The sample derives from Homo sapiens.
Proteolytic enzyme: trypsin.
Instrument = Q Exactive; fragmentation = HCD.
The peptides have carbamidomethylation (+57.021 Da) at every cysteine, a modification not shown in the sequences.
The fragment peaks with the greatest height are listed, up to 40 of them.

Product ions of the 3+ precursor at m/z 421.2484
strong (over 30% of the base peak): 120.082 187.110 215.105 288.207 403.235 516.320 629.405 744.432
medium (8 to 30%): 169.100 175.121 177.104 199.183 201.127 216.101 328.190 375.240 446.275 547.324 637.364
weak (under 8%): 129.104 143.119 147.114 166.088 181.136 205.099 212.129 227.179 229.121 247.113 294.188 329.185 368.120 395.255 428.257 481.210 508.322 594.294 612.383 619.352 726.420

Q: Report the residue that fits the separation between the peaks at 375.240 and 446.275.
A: The observed gap, 71.035, agrees with the residue mass of alanine (A), 71.037.

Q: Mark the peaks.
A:
y1	175.121
y2	288.207
y3	375.240
y4	446.275
y5	547.324
b2	216.101
b3	329.185
b4	428.257

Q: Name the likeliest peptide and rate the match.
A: SQIVSSITASLR
Match confidence: high

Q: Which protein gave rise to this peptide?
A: Tubulin alpha-1B chain (TUBA1B, P68363), residues 232 to 243; the same sequence is also encoded elsewhere (other genes: 4).

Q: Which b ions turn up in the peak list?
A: b2, b3 and b4.

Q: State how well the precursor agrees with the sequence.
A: Expected m/z 421.2419; deviation +15.5 ppm.

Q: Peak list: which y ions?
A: y1, y2, y3, y4 and y5.